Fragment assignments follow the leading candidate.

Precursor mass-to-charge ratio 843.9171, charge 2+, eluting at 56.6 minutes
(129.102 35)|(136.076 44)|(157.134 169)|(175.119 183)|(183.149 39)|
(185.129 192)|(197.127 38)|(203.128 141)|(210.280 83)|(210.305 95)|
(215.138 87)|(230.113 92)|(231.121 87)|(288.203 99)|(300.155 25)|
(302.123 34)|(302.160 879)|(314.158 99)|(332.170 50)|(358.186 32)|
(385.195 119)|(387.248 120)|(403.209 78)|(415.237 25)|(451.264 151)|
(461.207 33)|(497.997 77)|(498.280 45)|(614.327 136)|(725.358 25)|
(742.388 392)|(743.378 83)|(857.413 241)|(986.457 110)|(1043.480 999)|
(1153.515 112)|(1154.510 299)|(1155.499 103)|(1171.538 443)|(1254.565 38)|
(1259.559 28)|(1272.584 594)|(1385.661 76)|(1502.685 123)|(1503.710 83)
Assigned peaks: 614.327 y5 | 857.413 y7 | 743.378 b6 | 129.102 y1-H2O | 725.358 b6-H2O
Assignment: KSNQERSNEC(cam)LPPK
Confidence: low
Other candidates: RSGGGAGSNGSVLDPAER (very low)
Neutral mass: 1685.820 Da

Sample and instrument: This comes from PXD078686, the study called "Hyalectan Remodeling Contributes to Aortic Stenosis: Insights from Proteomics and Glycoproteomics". The sample is from Homo sapiens. The sample: material: aortic valve leaflet; extract: 4 M guanidine hydrochloride extract (core matrisome), deglycosylated. Digestion protease: trypsin. MS/MS on Q Exactive HF, fragmentation by HCD.